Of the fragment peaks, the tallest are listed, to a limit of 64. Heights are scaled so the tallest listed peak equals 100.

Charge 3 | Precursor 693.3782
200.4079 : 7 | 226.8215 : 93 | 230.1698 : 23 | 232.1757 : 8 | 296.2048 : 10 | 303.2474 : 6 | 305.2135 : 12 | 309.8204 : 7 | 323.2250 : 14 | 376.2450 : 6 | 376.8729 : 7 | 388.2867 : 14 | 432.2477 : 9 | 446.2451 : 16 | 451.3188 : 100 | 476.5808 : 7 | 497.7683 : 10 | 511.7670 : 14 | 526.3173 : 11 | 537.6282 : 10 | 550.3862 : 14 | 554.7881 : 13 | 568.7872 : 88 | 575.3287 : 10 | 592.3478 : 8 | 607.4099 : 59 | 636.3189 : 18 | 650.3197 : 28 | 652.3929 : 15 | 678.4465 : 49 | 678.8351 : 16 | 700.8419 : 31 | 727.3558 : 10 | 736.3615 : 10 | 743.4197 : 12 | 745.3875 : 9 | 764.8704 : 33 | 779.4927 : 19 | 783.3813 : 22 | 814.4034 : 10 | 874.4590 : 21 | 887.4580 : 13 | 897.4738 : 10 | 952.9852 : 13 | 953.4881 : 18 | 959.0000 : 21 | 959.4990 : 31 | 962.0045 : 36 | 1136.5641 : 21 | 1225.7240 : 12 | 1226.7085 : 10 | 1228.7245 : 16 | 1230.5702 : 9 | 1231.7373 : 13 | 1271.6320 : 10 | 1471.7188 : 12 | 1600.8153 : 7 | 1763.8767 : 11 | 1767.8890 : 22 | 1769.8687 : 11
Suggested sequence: (+304.21)-RMPAMMNYTAGVK(+304.21) [firm, 99%]
Calculated monoisotopic mass: 2077.1132 Da; Matched intensity: 49%; Bond coverage: 9 of 12; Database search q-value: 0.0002; Neutral mass: 2077.113 Da; Order not fixed by the main ion series: R1-M2, P3-M5
Peak annotations:
200.4079 : 7 unknown | 226.8215 : 93 unknown | 230.1698 : 23 unknown | 232.1757 : 8 unknown | 296.2048 : 10 unknown | 303.2474 : 6 unknown | 305.2135 : 12 tag ion | 309.8204 : 7 unknown | 323.2250 : 14 unknown | 376.2450 : 6 unknown | 376.8729 : 7 unknown | 388.2867 : 14 unknown | 432.2477 : 9 unknown | 446.2451 : 16 b5 2+ | 451.3188 : 100 y1 | 476.5808 : 7 unknown | 497.7683 : 10 unknown | 511.7670 : 14 b6 2+ | 526.3173 : 11 unknown | 537.6282 : 10 unknown | 550.3862 : 14 y2 | 554.7881 : 13 unknown | 568.7872 : 88 b7 2+ | 575.3287 : 10 b2-NH3 | 592.3478 : 8 b2 | 607.4099 : 59 y3 | 636.3189 : 18 unknown | 650.3197 : 28 b8 2+ | 652.3929 : 15 unknown | 678.4465 : 49 y4 | 678.8351 : 16 unknown | 700.8419 : 31 b9 2+ | 727.3558 : 10 b10-H2O 2+ | 736.3615 : 10 b10 2+ | 743.4197 : 12 b4-NH3 | 745.3875 : 9 unknown | 764.8704 : 33 b11 2+ | 779.4927 : 19 y5 | 783.3813 : 22 unknown | 814.4034 : 10 b12 2+ | 874.4590 : 21 b5-NH3 | 887.4580 : 13 unknown | 897.4738 : 10 unknown | 952.9852 : 13 unknown | 953.4881 : 18 unknown | 959.0000 : 21 unknown | 959.4990 : 31 unknown | 962.0045 : 36 unknown | 1136.5641 : 21 b7 | 1225.7240 : 12 unknown | 1226.7085 : 10 unknown | 1228.7245 : 16 unknown | 1230.5702 : 9 unknown | 1231.7373 : 13 unknown | 1271.6320 : 10 unknown | 1471.7188 : 12 b10 | 1600.8153 : 7 unknown | 1763.8767 : 11 unknown | 1767.8890 : 22 unknown | 1769.8687 : 11 unknown

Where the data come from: Enzymatic digestion was performed using trypsin. The data come from Orbitrap Fusion Lumos.